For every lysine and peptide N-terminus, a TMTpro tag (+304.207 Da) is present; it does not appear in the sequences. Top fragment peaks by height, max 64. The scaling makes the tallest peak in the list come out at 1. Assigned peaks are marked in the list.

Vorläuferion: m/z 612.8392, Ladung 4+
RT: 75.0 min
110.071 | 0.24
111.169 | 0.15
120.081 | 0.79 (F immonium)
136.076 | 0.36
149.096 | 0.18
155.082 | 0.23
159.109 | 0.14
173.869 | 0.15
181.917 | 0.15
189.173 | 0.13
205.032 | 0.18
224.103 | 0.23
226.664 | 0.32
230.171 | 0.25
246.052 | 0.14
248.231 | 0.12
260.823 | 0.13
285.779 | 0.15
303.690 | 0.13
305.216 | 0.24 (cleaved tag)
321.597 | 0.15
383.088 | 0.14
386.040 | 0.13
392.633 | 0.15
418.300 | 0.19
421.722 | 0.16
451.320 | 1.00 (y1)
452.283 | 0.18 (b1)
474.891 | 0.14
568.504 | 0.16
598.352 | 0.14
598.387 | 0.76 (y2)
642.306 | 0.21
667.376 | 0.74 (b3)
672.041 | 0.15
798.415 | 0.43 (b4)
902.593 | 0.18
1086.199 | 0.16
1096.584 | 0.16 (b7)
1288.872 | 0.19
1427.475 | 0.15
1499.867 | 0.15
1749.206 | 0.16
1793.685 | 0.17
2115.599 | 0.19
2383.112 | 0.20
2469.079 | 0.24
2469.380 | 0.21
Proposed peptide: FTNMLGQPGSTALDLFK
Assignment confidence: probable, 90%
Other possibilities: none
Modified residues: only the fixed ones; Precursor mass error: -4.2 ppm; Matched intensity: 38%; Cleavages seen: 6 of 16; Protein match: Pre-mRNA-processing factor 40 homolog A (PRPF40A, O75400); Organism: Homo sapiens; Measured neutral mass: 2447.328 Da; Residues whose order the peaks leave open: T2-N3, L5-Q7, P8-L15

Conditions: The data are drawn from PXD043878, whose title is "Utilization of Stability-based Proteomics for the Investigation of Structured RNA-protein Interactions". The analysed material came from Homo sapiens. Sample conditions: strain: LNCaP; material: nuclear lysate. Protease: trypsin. Instrument: Orbitrap Exploris 480, HCD.